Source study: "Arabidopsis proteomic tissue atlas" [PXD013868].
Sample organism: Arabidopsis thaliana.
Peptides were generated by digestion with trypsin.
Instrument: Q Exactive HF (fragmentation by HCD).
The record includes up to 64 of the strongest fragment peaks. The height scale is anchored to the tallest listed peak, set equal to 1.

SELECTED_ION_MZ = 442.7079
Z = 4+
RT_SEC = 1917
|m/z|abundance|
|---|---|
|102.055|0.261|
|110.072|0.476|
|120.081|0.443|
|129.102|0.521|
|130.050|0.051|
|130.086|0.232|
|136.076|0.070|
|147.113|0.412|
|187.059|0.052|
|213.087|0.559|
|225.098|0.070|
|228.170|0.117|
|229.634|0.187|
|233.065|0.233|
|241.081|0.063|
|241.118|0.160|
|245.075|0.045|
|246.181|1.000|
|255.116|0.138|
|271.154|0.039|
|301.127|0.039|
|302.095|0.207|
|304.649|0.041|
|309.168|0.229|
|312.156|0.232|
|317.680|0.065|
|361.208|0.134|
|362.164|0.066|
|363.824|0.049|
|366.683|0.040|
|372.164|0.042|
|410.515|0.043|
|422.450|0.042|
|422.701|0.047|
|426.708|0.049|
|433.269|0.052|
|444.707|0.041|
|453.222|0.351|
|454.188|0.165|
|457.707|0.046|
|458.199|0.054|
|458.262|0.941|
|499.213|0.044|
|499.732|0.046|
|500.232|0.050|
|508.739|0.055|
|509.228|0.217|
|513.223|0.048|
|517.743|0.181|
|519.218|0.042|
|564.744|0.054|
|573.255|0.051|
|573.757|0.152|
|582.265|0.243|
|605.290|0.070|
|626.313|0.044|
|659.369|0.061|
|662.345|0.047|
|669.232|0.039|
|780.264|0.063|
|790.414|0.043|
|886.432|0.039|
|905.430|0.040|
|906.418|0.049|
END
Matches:
1) KKEEFQDEEM[+15.9949]PDVK (0.99)
PTMs: oxidation on M10
Formula: C75H118N18O29S
Calculated monoisotopic mass: 1766.8033 Da
Precursor mass error: -0.4 ppm
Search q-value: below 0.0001
Neutral mass: 1766.802 Da
Order not fixed by the main ion series: E3-F5
Peak identities: 102.055 E immonium, 120.081 F immonium, 129.102 b_2 2+, 130.086 y_1-NH3, 147.113 y_1, 213.087 int. PD, 228.170 y_2-H2O, 229.634 y_4 2+, 245.075 int. DE, 246.181 y_2, 312.156 int. PDV, 361.208 y_3, 426.708 precursor-CH4SO 4+, 444.707 b_7-NH3 2+, 453.222 b_7 2+, 458.262 y_4, 508.739 b_8-H2O 2+, 509.228 b_8-NH3 2+, 517.743 b_8 2+, 573.255 b_9-H2O 2+, 573.757 b_9-NH3 2+, 582.265 b_9 2+, 605.290 y_5, 662.345 b_5, 790.414 b_6, 905.430 b_7